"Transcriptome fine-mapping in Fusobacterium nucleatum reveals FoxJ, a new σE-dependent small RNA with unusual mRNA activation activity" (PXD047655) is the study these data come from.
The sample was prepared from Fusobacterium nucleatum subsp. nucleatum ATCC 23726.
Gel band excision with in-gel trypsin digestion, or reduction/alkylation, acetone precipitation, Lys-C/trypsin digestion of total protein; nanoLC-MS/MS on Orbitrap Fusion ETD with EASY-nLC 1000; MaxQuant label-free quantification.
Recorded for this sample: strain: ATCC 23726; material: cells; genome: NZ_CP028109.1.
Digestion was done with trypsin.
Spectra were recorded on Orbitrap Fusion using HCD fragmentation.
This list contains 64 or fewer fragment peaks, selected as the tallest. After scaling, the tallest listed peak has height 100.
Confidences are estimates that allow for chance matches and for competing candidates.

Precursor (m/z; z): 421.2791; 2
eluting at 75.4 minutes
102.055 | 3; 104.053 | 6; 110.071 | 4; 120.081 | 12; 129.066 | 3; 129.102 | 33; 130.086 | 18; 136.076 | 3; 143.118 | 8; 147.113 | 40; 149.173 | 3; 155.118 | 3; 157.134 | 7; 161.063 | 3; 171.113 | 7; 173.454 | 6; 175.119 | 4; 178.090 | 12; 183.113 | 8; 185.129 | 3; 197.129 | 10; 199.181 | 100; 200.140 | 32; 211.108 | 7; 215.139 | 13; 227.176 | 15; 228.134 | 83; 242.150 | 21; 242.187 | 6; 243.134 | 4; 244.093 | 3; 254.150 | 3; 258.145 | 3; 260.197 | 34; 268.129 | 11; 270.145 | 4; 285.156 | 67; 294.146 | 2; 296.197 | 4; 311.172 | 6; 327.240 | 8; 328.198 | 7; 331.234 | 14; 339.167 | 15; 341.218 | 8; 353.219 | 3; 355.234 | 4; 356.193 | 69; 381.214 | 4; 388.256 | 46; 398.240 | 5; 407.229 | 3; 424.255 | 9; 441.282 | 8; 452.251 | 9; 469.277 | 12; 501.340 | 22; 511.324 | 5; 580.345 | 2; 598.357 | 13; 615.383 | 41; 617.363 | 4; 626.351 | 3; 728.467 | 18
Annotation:
mz,ion
147.113,y1+
260.197,y2+
331.234,y3+
388.256,y4+
501.340,y5+
615.383,y6+
728.467,y7+
227.176,b2+
341.218,b3+
511.324,b5+
129.102,y1-H2O+
130.086,y1-NH3+
242.187,y2-H2O+
598.357,y6-NH3+
199.181,a2+
242.150,internal LGA
285.156,internal NLG
355.234,internal LGAI
356.193,internal NLGA
398.240,internal INLG
First choice: IINLGAIK (very strong, 99%)
Theoretical neutral mass: 840.5433 Da
Precursor mass error: +0.4 ppm
Matched intensity: 61%
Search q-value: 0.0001
Protein's organism: Fusobacterium nucleatum
Observed mass: 840.544 Da